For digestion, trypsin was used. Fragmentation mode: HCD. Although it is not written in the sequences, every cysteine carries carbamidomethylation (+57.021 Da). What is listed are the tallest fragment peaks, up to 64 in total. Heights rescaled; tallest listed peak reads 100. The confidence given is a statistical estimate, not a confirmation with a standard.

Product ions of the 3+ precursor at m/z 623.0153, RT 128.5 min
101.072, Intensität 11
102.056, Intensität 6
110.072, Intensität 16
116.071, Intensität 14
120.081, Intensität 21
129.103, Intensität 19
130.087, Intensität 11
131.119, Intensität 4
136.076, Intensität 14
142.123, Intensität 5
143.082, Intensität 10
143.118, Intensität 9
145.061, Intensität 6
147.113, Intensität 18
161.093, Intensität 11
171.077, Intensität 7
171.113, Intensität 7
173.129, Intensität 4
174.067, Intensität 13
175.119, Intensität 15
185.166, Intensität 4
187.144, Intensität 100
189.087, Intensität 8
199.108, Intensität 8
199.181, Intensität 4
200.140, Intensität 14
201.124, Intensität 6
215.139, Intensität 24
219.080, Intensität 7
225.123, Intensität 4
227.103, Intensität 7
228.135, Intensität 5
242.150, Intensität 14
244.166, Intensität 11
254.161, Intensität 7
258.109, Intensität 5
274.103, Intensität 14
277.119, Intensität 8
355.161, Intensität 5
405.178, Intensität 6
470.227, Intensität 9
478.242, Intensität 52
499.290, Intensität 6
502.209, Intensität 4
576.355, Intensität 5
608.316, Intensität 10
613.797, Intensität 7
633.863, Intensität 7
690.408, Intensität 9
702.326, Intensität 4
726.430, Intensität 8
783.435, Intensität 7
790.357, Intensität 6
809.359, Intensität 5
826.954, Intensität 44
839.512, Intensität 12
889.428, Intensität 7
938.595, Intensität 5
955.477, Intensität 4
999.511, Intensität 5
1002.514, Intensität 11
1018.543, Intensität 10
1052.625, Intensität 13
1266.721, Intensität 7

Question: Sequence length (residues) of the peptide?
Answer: 18 amino acid residues.

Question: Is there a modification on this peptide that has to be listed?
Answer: No, nothing to report.

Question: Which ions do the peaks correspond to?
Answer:
| m/z | ion |
|---|---|
| 147.113 | y(1)+ |
| 244.166 | y(2)+ |
| 499.290 | y(5)+ |
| 726.430 | y(7)+ |
| 839.512 | y(8)+ |
| 1052.625 | y(10)+ |
| 576.355 | y(11)++ |
| 1266.721 | y(12)+ |
| 633.863 | y(12)++ |
| 690.408 | y(13)++ |
| 783.435 | y(15)++ |
| 826.954 | y(16)++ |
| 215.139 | b(2)+ |
| 129.103 | y(1)-H2O+ |
| 130.087 | y(1)-NH3+ |
| 470.227 | b(5)-H2O+ |
| 187.144 | a(2)+ |
| 274.103 | int. SGE |
| 102.056 | imm(E) |

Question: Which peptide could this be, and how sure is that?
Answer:
* TISGEIDVNVIARPSAPK, probability 0.99

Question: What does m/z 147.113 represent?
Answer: m/z 147.113 is assigned as y(1)+, that is, the last residue (K), charge 1+.